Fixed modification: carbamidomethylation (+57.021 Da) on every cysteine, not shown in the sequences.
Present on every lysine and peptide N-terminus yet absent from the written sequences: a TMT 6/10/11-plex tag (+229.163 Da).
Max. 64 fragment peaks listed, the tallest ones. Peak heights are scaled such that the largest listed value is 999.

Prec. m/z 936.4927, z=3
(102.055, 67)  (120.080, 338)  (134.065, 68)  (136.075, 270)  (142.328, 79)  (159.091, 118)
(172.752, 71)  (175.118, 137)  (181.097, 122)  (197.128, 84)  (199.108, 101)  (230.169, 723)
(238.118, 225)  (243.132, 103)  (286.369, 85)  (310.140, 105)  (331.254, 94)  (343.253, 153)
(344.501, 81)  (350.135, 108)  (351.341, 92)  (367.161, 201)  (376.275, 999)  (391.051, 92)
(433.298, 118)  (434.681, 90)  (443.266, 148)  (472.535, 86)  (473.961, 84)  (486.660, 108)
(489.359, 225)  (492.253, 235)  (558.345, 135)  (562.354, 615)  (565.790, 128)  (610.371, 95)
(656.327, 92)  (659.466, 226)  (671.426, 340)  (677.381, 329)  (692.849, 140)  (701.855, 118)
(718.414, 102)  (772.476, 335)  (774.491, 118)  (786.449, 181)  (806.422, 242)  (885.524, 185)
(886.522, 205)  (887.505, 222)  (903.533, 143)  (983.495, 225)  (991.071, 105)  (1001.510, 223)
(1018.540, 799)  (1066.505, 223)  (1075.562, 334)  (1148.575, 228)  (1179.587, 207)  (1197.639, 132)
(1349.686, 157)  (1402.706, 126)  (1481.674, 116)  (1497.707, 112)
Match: ISQLTN[+0.9840]MGPTELLIEMEDWK 98%
Modified residues: deamidation on N6
Elemental formula: C119[13C]8H205N25[15N]2O39S2
Calculated mass: 2806.4539 Da
Intensity explained: 52%
Source protein: Fibrinogen beta chain (FGB, A0ABI7Z0Z5)
Position in protein: 369-388
Organism: Felis catus
Labelled peaks: 376.275 = y1 | 562.354 = y2 | 677.381 = y3 | 806.422 = y4 | 1066.505 = y6 | 1179.587 = y7 | 343.253 = b1 | 558.345 = b3 | 671.426 = b4 | 772.476 = b5 | 887.505 = b6 | 1018.540 = b7 | 1075.562 = b8 | 1402.706 = b11 | 1001.510 = b7-NH3 | 181.097 = internal PT-H2O | 199.108 = internal PT | 243.132 = internal EL | 102.055 = immonium E | 159.091 = immonium W | 230.169 = intact tag

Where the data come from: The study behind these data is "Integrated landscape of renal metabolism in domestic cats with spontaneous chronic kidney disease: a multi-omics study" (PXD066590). Taxonomy: Felis catus. Sample conditions: material: kidney cortex. Proteolysis: trypsin. Spectra were acquired on Orbitrap Fusion Lumos.